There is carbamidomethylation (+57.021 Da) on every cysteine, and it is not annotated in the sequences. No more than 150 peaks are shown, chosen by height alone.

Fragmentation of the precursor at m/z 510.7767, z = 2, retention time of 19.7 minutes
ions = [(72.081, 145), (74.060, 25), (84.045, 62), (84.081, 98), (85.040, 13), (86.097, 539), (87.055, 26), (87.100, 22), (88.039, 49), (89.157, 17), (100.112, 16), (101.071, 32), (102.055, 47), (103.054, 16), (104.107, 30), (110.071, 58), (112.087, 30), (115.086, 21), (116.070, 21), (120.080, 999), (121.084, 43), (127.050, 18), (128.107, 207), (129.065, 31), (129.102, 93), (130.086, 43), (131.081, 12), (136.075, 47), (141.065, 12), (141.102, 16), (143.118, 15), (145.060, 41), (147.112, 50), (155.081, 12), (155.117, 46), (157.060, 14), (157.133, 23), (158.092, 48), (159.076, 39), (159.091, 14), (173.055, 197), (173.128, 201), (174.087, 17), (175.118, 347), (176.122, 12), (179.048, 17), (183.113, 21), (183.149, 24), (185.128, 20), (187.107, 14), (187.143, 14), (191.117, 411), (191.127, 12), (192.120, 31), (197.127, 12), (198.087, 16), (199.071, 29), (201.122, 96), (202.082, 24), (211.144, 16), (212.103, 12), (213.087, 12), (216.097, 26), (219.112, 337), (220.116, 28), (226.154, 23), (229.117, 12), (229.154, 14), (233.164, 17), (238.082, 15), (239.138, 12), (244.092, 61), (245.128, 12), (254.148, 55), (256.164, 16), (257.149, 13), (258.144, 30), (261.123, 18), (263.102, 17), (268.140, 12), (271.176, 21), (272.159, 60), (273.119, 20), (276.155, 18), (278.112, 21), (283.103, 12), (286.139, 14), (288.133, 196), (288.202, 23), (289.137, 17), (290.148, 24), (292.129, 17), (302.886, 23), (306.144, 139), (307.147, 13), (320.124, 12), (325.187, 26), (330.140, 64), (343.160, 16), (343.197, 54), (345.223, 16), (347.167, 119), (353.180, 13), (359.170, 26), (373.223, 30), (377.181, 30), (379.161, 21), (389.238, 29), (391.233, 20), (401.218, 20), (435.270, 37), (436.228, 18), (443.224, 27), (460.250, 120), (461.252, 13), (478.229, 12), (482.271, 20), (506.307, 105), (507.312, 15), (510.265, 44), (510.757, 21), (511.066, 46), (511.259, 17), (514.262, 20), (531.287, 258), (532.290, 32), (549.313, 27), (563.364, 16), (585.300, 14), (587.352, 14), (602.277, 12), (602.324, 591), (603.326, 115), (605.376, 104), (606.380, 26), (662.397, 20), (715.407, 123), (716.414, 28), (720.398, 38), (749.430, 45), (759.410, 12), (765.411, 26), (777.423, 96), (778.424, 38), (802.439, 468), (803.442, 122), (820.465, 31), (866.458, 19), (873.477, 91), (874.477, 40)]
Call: FASIAAIGDR (0.99)
Elemental formula: C45H73N13O14
Theoretical neutral mass: 1019.5400 Da
Precursor mass error: -1.1 ppm
Matched intensity: 68%
Bond coverage: 9 of 9
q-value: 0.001
Source protein: Myosin-6 (Myh6, Q02566)
Protein positions: 195-204
Taxon: Mus musculus
Observed mass: 1019.539 Da
Termini: one end was not made by the enzyme
Order not shown by the fragments: none
Ion assignments: y1 at 175.118 | y2 at 290.148 | y3 at 347.167 | y4 at 460.250 | y5 at 531.287 | y6 at 602.324 | y7 at 715.407 | y8 at 802.439 | y9 at 873.477 | b2 at 219.112 | b3 at 306.144 | y1-NH3 at 158.092 | y2-NH3 at 273.119 | y3-NH3 at 330.140 | y4-NH3 at 443.224 | y5-NH3 at 514.262 | y6-NH3 at 585.300 | b3-H2O at 288.133 | b4-H2O at 401.218 | a2 at 191.117 | internal AS-CO at 131.081 | internal AS-H2O at 141.065 | internal GD-CO at 145.060 | internal IA-CO at 157.133 | internal AS at 159.076 | internal GD at 173.055 | internal SI-CO at 173.128 | internal SI-H2O at 183.113 | internal IA at 185.128 | internal SI at 201.122 | internal ASI-H2O at 254.148 | internal IAA at 256.164 | internal ASI at 272.159 | internal IGD at 286.139 | internal ASIA at 343.197 | immonium L/I at 86.097 | immonium D at 88.039 | immonium R-NH3 at 112.087 | immonium F at 120.080 | immonium L/I iso1 at 87.100 | immonium F iso1 at 121.084 | y1 iso1 at 176.122 | a2 iso1 at 192.120 | b2 iso1 at 220.116 | b3-H2O iso1 at 289.137 | b3 iso1 at 307.147 | y4 iso1 at 461.252 | y5 iso1 at 532.290 | y6 iso1 at 603.326 | y7 iso1 at 716.414 | y8 iso1 at 803.442 | y9 iso1 at 874.477

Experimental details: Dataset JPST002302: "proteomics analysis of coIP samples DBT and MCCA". The sample derives from Mus musculus. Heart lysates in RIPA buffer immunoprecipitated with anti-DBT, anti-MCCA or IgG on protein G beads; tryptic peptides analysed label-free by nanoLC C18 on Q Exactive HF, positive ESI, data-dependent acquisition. The sample: genotype: wild type; treatment: anti-MCCA antibody pull-down. The digesting enzyme was trypsin. Fragmentation method: HCD.